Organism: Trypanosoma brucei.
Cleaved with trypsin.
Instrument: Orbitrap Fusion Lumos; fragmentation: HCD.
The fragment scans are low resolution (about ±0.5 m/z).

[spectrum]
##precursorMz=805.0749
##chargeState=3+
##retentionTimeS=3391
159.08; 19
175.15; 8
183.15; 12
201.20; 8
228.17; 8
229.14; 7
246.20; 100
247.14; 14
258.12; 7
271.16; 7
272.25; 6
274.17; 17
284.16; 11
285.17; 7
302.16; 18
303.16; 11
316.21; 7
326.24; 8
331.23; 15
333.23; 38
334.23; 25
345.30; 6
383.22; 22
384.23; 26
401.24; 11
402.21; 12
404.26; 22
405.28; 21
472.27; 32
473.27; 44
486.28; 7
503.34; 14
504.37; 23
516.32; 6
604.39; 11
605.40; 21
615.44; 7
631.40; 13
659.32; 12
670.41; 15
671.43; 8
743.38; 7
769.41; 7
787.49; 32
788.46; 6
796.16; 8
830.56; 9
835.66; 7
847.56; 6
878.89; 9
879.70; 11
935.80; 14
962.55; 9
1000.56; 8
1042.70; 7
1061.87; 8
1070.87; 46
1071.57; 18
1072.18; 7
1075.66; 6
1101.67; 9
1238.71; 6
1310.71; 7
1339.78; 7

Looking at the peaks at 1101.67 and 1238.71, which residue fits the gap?
Gap 137.04: histidine (H), residue mass 137.06.

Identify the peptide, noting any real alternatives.
C[Carbamidomethyl]IGGGVLSC[Carbamidomethyl]GLTHTAVC[Carbamidomethyl]PLDVVK
Match probability: 0.99
Lower-ranked matches: none

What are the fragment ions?
246.20 y(2), 345.30 y(3), 830.56 y(7), 1000.56 y(9), 1101.67 y(10), 1238.71 y(11), 1339.78 y(12), 835.66 y(15) 2+, 878.89 y(16) 2+, 935.80 y(17) 2+, 1070.87 y(21) 2+, 274.17 b(2), 331.23 b(3), 228.17 y(2)-H2O, 1075.66 b(21)-H2O 2+, 516.32 a(6), 670.41 y(6) or y(12) 2+

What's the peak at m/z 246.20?
m/z 246.20: y(2), the last 2 residues (VK), charge 1+.

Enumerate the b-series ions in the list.
b2 and b3.